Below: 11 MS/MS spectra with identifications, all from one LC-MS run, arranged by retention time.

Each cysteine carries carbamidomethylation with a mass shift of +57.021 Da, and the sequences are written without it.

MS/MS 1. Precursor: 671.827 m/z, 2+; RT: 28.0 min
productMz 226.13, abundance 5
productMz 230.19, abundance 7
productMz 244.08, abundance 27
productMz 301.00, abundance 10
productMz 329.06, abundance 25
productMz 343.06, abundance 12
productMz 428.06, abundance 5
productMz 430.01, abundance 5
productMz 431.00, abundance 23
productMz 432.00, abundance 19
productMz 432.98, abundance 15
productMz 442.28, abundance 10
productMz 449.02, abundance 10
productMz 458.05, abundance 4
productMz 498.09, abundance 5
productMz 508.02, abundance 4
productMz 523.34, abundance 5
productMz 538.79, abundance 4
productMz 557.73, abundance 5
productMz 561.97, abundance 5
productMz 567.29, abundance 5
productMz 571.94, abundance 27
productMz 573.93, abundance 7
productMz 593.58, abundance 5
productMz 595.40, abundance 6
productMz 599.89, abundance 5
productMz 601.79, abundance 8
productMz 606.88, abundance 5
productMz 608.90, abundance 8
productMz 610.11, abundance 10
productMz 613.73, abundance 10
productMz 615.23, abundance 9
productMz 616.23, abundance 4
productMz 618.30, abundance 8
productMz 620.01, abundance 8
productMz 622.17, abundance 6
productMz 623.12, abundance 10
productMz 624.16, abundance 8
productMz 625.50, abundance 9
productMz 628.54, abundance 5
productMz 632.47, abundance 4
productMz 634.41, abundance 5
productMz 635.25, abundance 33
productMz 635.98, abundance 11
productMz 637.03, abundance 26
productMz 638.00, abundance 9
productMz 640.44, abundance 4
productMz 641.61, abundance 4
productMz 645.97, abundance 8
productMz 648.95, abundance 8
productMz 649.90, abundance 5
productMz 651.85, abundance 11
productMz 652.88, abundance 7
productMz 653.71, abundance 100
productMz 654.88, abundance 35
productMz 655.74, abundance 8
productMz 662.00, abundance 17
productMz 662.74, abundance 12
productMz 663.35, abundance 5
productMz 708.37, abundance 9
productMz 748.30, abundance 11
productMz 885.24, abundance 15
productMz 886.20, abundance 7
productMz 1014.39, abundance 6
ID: SIKEHLGECGGR, 99%
Molecular formula: C54H91N19O19S
Monoisotopic mass: 1341.6459 Da
Bonds covered: 6 of 11
Stretches of unproven order: S1-I2, G7-E8, C9-R12
Identified fragments: 301.00 [a3]; 329.06 [b3]; 431.00 [y4-H2O]; 449.02 [y4]; 458.05 [b4]; 567.29 [a5]; 571.94 [y10++]; 595.40 [b5]; 635.25 [y6]; 662.74 [parent-H2O++]; 708.37 [b6]; 748.30 [y7]; 885.24 [y8]; 886.20 [y8 13C]; 1014.39 [y9]

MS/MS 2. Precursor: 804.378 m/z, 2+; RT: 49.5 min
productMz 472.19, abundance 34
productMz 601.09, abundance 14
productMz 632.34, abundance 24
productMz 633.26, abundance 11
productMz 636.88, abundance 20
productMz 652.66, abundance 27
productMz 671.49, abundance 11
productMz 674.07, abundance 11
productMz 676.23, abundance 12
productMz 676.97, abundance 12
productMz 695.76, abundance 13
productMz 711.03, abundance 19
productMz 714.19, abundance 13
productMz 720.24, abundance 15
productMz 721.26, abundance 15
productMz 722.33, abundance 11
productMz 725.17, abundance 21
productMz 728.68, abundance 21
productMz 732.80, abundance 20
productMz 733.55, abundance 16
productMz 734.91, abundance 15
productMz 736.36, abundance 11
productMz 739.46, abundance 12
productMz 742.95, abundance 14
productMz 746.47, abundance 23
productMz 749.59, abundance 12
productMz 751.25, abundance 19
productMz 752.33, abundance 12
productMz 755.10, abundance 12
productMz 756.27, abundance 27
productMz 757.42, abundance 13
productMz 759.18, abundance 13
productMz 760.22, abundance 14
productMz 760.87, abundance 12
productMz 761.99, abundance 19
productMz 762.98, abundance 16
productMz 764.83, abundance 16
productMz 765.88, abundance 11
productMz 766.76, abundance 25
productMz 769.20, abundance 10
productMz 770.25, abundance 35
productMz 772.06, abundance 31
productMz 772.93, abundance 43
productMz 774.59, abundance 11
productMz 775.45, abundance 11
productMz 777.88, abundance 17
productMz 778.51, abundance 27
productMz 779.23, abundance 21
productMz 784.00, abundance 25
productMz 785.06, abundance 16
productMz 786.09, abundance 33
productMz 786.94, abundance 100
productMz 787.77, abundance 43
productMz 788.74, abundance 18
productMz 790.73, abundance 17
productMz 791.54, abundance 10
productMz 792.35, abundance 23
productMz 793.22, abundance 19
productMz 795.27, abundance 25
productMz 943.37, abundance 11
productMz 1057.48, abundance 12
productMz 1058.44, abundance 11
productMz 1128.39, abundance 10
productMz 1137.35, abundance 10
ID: YVGCAGGGATLEPAER, 90%
Molecular formula: C67H106N20O24S
Monoisotopic mass: 1606.7410 Da
Bonds covered: 4 of 15
Stretches of unproven order: Y1-C4, G8-E12, P13-R16
Identified fragments: 472.19 [y4]; 943.37 [y9]; 1057.48 [y11]; 1128.39 [y12]

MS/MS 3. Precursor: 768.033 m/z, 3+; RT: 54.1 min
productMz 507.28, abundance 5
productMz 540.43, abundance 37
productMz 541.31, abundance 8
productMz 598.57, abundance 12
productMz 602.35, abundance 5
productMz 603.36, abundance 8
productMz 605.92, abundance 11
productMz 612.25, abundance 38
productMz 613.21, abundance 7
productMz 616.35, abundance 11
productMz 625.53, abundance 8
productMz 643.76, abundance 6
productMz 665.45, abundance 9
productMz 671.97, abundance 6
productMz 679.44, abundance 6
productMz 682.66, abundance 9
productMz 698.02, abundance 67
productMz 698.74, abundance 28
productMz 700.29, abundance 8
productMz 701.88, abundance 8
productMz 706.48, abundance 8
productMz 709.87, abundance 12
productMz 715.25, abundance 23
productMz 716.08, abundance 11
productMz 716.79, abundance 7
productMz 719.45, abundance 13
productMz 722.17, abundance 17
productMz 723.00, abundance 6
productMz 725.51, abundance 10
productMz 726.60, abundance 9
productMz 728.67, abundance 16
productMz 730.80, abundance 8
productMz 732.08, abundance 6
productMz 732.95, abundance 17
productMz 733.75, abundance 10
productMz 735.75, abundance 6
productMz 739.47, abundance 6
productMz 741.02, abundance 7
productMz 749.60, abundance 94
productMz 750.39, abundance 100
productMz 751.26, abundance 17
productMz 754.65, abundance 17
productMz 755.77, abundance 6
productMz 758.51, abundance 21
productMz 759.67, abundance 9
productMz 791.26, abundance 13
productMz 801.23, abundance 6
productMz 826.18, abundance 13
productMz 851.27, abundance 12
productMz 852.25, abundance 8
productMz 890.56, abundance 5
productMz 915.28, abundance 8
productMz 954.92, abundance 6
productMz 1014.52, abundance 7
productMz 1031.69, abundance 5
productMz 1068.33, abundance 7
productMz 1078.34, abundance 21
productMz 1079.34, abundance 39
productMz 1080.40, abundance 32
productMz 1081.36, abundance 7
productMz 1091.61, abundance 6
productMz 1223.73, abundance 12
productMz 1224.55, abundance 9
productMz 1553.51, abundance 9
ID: KPTPNLVPSCEPMESCTVQK, 90%
Molecular formula: C96H160N26O33S3
Monoisotopic mass: 2301.0803 Da
Bonds covered: 7 of 19
Stretches of unproven order: K1-L6, S9-E11, P12-M13, S15-V18, Q19-K20
Identified fragments: 540.43 [y9++]; 603.36 [b11-H2O++]; 612.25 [b11++]; 722.17 [y6]; 723.00 [y6 13C]; 728.67 [y12++]; 750.39 [b7]; 751.26 [b7 13C]; 791.26 [b14++]; 826.18 [y14++]; 851.27 [y7]; 852.25 [y7 13C]; 1014.52 [b18++]; 1078.34 [b19++ or y19-H2O++]; 1079.34 [y9]; 1080.40 [y9 13C]

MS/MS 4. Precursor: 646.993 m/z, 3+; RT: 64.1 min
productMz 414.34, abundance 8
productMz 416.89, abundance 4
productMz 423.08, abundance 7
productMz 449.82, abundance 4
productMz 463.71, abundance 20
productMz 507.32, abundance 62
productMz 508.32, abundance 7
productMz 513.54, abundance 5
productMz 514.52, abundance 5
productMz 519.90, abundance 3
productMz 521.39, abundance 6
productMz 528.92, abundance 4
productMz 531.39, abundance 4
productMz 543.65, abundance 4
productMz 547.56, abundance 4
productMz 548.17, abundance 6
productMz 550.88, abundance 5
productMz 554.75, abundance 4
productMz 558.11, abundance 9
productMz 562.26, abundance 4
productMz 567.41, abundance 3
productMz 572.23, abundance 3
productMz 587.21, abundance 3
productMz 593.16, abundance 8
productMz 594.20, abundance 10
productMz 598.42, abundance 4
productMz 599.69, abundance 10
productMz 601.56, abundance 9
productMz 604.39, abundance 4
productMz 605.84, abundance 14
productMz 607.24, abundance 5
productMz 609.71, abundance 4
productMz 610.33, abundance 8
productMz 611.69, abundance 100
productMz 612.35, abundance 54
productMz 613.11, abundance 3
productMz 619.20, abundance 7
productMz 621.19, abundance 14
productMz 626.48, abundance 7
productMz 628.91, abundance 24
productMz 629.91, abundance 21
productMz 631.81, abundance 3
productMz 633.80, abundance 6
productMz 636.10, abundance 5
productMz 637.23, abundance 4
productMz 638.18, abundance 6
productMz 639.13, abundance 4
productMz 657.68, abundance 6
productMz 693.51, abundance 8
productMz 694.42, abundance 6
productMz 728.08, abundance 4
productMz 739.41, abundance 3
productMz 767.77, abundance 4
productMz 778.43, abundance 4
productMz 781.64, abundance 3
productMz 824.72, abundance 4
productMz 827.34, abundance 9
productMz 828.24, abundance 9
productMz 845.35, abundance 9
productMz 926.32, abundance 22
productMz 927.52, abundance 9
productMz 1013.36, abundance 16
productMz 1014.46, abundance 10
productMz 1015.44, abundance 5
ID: HYIGAGIDVPAPDVNTSGR, 90%
Molecular formula: C84H131N25O28
Monoisotopic mass: 1937.9595 Da
Bonds covered: 3 of 18
Stretches of unproven order: H1-D8, P10-A11, P12-R19
Identified fragments: 414.34 [b8++ or b3]; 463.71 [b9++]; 507.32 [y10++]; 827.34 [b8]; 845.35 [y8]; 926.32 [b9]; 927.52 [b9 13C]; 1013.36 [y10]; 1014.46 [y10 13C]

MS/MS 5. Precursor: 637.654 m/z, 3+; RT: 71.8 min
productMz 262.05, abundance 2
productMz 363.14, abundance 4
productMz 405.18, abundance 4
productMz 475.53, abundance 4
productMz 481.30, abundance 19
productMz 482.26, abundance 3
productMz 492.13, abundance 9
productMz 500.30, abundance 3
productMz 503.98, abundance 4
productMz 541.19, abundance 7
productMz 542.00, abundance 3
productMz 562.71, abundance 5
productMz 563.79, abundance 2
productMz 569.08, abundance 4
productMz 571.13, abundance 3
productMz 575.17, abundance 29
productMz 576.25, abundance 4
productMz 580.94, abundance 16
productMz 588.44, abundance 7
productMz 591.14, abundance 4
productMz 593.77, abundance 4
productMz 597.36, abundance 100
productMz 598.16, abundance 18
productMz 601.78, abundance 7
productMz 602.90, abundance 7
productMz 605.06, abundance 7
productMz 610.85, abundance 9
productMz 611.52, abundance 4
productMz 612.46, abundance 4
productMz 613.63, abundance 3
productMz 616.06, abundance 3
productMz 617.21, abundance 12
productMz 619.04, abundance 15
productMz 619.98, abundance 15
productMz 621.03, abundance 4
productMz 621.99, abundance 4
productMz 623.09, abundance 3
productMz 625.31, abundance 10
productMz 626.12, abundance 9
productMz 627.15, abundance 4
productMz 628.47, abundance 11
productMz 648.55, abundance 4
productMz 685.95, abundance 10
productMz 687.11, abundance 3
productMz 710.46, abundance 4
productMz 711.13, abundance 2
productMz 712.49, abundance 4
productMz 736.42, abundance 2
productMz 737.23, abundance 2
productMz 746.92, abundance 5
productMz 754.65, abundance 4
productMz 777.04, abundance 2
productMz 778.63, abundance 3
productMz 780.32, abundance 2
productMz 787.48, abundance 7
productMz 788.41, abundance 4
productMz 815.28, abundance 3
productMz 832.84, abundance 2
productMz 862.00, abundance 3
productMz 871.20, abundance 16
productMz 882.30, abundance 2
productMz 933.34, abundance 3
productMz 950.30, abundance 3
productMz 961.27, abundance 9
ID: AVPTATVFYPSDAVSTER, 99%
Molecular formula: C85H131N21O29
Monoisotopic mass: 1909.9422 Da
Bonds covered: 9 of 17
Stretches of unproven order: A1-V2, P3-A5, V7-F8, P10-D12, T16-R18
Identified fragments: 405.18 [y3]; 481.30 [y9++]; 492.13 [y4]; 541.19 [b6]; 542.00 [b6 13C]; 562.71 [y10++]; 591.14 [y5]; 625.31 [b12++]; 685.95 [y12++]; 736.42 [y13++]; 787.48 [b8]; 788.41 [b8 13C]; 871.20 [y16++]; 950.30 [b9]; 961.27 [y9]

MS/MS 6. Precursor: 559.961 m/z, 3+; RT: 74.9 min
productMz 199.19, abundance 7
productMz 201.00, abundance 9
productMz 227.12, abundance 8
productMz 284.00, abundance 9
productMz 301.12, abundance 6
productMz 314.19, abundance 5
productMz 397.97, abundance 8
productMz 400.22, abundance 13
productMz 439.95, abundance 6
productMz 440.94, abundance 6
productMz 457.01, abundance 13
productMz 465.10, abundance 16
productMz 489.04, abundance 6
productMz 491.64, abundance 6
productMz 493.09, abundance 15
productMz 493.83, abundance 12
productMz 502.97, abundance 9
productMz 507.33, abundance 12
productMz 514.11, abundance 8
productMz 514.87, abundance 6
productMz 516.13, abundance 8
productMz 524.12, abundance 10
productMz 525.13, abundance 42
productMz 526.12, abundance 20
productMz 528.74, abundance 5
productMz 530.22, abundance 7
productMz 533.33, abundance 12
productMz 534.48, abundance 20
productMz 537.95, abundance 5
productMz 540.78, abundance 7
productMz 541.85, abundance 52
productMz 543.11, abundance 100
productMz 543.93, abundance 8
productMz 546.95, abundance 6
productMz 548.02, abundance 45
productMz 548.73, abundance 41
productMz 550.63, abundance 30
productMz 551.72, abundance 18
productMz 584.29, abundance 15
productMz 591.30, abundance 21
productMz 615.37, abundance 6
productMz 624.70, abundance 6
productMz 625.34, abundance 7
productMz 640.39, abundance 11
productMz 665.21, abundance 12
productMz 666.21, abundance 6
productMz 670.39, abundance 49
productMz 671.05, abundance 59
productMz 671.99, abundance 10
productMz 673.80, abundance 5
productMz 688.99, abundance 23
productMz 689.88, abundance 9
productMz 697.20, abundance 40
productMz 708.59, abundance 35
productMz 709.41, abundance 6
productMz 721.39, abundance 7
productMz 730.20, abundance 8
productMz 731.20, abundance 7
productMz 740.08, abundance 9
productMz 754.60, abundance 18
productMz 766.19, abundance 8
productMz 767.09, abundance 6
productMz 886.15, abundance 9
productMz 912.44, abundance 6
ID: AEIVTTLALTTAECGK, 90%
Molecular formula: C71H124N18O26S
Monoisotopic mass: 1676.8655 Da
Bonds covered: 8 of 15
Stretches of unproven order: A1-E2, V4-T5, L7-A8, T11-A12, E13-K16
Identified fragments: 201.00 [b2]; 314.19 [b3]; 400.22 [b8++]; 457.01 [b9++]; 493.09 [y4]; 507.33 [b10++]; 514.11 [b5]; 548.73 [b11-H2O++]; 584.29 [b12-H2O++]; 615.37 [b6]; 665.21 [y6]; 666.21 [y6 13C]; 912.44 [b9]

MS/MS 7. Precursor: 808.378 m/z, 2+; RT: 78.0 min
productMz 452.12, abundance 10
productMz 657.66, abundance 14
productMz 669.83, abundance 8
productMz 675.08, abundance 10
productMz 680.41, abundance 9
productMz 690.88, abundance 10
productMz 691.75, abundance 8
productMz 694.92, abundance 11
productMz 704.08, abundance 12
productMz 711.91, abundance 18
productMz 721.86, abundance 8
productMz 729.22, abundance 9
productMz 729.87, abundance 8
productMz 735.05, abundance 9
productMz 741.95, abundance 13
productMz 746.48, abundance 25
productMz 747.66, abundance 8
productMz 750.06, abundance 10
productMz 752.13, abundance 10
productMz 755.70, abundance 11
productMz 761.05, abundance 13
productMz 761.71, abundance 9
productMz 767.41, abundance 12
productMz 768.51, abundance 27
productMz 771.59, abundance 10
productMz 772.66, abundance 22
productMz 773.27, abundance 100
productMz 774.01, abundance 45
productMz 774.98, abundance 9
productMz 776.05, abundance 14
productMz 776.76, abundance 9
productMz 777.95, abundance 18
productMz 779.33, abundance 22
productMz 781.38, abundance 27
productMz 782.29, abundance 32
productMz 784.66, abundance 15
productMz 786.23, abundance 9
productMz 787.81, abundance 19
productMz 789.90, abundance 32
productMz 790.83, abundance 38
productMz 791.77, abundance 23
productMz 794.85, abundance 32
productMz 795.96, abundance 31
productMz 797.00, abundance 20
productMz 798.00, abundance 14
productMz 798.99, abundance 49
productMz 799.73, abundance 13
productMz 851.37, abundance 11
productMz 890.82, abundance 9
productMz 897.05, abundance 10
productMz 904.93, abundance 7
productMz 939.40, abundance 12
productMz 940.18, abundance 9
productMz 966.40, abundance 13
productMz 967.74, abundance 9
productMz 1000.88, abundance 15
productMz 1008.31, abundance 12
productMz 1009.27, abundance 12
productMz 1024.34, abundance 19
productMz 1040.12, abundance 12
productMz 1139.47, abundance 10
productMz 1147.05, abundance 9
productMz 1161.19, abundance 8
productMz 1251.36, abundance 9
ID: ASCTGMNLTDLSAFK, 90%
Molecular formula: C67H110N18O24S2
Monoisotopic mass: 1614.7382 Da
Bonds covered: 6 of 14
Stretches of unproven order: S2-G5, M6-L8, D10-L11, A13-K15
Identified fragments: 452.12 [y4]; 680.41 [y6]; 773.27 [y14++]; 781.38 [y7]; 798.99 [parent-H2O++]; 1139.47 [y10]; 1251.36 [b12]

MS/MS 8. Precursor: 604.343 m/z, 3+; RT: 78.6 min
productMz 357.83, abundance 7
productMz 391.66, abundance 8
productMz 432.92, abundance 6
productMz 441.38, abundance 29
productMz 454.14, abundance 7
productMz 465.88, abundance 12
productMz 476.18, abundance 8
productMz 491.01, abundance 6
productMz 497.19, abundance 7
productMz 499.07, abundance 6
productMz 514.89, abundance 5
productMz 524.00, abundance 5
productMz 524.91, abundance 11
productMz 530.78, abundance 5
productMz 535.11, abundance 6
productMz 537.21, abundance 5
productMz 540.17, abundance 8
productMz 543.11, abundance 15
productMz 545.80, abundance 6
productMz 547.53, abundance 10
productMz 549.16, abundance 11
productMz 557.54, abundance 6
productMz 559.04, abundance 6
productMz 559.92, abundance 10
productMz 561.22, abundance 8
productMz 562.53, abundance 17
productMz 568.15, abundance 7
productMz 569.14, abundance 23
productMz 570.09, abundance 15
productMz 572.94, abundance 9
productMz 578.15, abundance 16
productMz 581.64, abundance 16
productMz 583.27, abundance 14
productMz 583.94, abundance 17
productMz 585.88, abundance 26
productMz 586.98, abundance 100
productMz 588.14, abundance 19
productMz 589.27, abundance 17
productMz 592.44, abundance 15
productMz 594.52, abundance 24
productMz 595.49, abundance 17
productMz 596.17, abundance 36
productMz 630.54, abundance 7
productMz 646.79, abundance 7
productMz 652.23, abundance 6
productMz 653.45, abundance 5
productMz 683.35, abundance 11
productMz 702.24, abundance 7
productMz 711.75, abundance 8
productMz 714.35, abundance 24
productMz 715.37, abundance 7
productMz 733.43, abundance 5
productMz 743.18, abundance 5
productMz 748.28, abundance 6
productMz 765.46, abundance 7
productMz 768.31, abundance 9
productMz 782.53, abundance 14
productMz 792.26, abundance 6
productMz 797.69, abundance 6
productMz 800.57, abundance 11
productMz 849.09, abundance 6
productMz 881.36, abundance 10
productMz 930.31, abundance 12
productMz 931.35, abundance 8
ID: LVQITQVVSEPELVEK, 90%
Molecular formula: C81H139N19O27
Monoisotopic mass: 1810.0088 Da
Bonds covered: 6 of 15
Stretches of unproven order: L1-I4, T5-Q6, S9-E10, P11-V14, E15-K16
Identified fragments: 441.38 [b8++]; 454.14 [b4]; 465.88 [y8++]; 683.35 [b6]; 714.35 [y6]; 715.37 [y6 13C]; 765.46 [b7-NH3]; 768.31 [b14++]; 782.53 [b7]; 881.36 [b8]; 930.31 [y8]; 931.35 [y8 13C]

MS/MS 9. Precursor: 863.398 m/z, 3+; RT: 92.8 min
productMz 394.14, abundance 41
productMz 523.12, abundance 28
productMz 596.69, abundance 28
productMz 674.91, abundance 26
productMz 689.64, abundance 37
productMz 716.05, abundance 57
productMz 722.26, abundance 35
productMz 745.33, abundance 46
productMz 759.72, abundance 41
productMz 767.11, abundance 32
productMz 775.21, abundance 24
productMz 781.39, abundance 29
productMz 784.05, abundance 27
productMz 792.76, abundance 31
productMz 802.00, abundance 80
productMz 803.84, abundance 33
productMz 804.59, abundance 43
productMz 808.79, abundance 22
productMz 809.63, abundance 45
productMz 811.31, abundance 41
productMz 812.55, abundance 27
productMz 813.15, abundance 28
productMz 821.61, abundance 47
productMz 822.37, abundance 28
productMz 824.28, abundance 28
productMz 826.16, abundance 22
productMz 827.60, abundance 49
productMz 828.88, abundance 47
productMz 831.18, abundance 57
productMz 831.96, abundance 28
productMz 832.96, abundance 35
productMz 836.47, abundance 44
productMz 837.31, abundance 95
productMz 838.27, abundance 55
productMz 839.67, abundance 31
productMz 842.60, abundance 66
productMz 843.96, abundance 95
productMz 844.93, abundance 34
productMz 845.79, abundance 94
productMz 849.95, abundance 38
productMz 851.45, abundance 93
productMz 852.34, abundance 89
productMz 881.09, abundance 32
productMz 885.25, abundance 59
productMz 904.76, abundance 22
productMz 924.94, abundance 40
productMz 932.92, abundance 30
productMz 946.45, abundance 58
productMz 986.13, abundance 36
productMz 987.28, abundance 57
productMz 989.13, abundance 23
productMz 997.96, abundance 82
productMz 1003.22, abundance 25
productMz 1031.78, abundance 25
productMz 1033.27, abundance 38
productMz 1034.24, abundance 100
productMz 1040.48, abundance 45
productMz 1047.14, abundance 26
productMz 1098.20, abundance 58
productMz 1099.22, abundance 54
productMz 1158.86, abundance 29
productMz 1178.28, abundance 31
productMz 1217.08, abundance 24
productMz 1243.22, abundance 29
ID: QTDCKDVSEIIEALTYQAECSK, 90%
Molecular formula: C107H174N28O42S2
Monoisotopic mass: 2587.1782 Da
Bonds covered: 8 of 21
Stretches of unproven order: Q1-A13, S21-K22
Identified fragments: 394.14 [y3]; 523.12 [y4]; 722.26 [y6]; 745.33 [b13++]; 802.00 [b14++]; 885.25 [y7]; 989.13 [b17-H2O++]; 997.96 [b17++]; 1098.20 [b19++]; 1178.28 [b20++]

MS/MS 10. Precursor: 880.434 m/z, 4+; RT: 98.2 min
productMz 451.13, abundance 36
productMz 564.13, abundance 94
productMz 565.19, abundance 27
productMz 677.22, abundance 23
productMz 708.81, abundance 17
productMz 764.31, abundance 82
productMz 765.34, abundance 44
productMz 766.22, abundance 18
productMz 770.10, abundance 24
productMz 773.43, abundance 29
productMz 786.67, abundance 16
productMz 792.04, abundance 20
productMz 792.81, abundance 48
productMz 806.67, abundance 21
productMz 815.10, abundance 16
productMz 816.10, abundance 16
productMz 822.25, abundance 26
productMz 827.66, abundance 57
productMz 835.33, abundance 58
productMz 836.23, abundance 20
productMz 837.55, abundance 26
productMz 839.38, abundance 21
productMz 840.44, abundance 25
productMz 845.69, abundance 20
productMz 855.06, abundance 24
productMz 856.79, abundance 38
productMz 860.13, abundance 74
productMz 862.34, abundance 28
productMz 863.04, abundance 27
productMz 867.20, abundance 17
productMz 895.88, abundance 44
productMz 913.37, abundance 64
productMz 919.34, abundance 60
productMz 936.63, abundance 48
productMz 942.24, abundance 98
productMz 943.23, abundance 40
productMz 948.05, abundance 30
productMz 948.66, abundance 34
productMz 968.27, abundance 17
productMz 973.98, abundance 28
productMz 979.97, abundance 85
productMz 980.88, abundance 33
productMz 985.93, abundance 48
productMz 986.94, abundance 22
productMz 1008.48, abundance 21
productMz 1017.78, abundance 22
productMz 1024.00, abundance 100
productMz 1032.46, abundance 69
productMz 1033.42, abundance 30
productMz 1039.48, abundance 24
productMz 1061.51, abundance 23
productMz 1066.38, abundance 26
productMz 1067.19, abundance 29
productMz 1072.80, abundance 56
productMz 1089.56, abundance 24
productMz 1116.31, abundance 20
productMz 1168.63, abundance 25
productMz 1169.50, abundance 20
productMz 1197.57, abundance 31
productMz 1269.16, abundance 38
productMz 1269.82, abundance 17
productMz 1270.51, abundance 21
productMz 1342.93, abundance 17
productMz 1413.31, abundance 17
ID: KLADQCTGLQGFLIFHSFGGGTGSGFASLLM[Oxidation]ER, 90%
Molecular formula: C156H240N42O47S2
Monoisotopic mass: 3517.7122 Da
Bonds covered: 14 of 32
Stretches of unproven order: K1-H16, S17-F18, G21-T22, E32-R33
Identified fragments: 451.13 [y3]; 564.13 [y4]; 565.19 [y4 13C]; 677.22 [y5]; 764.31 [y6]; 765.34 [y6 13C]; 827.66 [b24+++]; 835.33 [y7]; 836.23 [y7 13C]; 845.69 [y17++]; 919.34 [b27+++]; 985.93 [b29+++]; 1032.46 [b18++]; 1039.48 [y9]; 1061.51 [b19++]; 1072.80 [b31+++]; 1089.56 [b20++]; 1168.63 [b22++]; 1197.57 [b23++]; 1269.16 [b25++]

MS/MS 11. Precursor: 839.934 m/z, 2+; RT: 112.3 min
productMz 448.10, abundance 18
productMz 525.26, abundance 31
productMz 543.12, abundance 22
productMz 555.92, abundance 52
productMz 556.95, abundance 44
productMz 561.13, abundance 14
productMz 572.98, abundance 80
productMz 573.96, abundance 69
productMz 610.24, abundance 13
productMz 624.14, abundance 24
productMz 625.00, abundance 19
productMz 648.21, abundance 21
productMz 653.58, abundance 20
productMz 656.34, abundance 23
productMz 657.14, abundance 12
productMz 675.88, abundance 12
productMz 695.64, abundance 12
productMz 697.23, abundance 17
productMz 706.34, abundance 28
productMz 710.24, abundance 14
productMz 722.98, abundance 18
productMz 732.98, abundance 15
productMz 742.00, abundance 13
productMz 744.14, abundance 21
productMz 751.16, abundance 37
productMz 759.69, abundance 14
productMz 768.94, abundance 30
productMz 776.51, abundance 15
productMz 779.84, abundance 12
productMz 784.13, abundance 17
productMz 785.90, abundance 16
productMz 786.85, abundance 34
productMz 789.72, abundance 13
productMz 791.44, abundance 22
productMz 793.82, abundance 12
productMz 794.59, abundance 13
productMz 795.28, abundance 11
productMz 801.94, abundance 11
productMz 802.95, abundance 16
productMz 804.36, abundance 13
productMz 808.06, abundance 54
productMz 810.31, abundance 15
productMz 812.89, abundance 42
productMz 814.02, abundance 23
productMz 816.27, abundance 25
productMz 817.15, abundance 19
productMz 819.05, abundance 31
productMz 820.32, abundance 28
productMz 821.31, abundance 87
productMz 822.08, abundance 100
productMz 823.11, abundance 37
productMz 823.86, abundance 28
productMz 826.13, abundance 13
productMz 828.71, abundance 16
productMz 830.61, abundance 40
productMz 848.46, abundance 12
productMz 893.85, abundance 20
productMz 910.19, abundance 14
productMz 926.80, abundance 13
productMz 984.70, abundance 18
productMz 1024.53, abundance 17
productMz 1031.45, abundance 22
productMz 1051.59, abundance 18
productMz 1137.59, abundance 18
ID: [Acetyl]-SVQSVLIDFSLDSAR, 90%
Molecular formula: C73H119N19O26
Monoisotopic mass: 1677.8574 Da
Bonds covered: 7 of 14
Stretches of unproven order: S1-V5, D12-R15
Identified fragments: 448.10 [y4]; 525.26 [b5-H2O]; 543.12 [b5]; 561.13 [y5]; 648.21 [y6]; 656.34 [b6]; 657.14 [b6 13C]; 795.28 [y7]; 830.61 [parent-H2O++]; 910.19 [y8]; 1031.45 [b9]

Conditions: Taxon: Pieris rapae rapae. The study characterizes the sperm proteome of the Cabbage White butterfly, comparing fertilizing eupyrene sperm with anucleate apyrene sperm. Sperm morphs were separated by panning from wild-caught adult males, pooled three males per biological replicate (six per morph), and analyzed label-free with technical replicates. Experimental condition: health: wild-caught adult male. For digestion, trypsin was used. Measured on Orbitrap Fusion Lumos (CID). Fragment tolerance: 0.5 m/z.